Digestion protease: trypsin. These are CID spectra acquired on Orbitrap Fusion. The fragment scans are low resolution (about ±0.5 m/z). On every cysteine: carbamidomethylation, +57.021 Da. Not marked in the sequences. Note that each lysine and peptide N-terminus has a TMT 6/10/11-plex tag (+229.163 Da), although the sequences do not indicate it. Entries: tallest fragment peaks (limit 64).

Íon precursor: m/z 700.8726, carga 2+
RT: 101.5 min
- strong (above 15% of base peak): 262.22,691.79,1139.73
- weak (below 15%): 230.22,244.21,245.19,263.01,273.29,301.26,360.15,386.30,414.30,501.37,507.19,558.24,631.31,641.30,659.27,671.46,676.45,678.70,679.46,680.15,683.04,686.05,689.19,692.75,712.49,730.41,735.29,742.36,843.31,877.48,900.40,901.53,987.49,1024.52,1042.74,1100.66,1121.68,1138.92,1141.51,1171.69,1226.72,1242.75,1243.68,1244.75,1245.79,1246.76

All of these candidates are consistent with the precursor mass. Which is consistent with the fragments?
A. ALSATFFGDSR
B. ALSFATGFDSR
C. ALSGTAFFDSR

(C)

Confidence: firm, 99%
Fragment matches: y2-NH3 at 245.19; y2 at 262.22; a1 at 273.29; b1 at 301.26; a2 at 386.30; b2 at 414.30; b3 at 501.37; b5 at 659.27; y5 at 671.46; p-H2O²⁺ at 691.79; b6 at 730.41; y6 at 742.36; b7 at 877.48; y8 at 900.40; y8+i at 901.53; y9 at 987.49; b8 at 1024.52; y10 at 1100.66; b9-H2O at 1121.68; b9 at 1139.73; b10 at 1226.72